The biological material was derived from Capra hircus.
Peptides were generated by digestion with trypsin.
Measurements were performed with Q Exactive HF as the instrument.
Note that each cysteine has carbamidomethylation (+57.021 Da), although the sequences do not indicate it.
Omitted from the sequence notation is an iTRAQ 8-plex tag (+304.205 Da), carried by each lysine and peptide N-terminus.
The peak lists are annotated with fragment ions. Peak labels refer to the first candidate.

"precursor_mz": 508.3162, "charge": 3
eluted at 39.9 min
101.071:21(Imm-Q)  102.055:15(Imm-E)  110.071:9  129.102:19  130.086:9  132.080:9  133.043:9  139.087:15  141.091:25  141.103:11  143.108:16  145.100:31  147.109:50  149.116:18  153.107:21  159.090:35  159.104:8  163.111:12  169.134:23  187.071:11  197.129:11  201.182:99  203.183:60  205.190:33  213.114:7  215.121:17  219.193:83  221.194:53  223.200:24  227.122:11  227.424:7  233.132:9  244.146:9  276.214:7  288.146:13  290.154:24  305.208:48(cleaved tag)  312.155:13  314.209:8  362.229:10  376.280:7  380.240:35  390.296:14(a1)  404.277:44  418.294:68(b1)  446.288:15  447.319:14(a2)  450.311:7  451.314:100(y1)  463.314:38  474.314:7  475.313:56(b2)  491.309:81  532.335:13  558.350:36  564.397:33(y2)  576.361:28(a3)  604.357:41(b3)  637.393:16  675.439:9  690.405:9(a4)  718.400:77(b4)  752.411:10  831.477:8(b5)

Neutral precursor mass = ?
1521.927 Da, found by subtracting 1.00728 from the m/z and multiplying the difference by 3.

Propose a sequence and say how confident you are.
1. LGENLQLK: very high

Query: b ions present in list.
b1, b2, b3, b4 and b5.

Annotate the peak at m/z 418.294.
m/z 418.294 is b1: the first residue (L), charge 1+.

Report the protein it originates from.
Isocitrate dehydrogenase [NADP] (IDH1, A0A452F4R6), residues 401 to 408.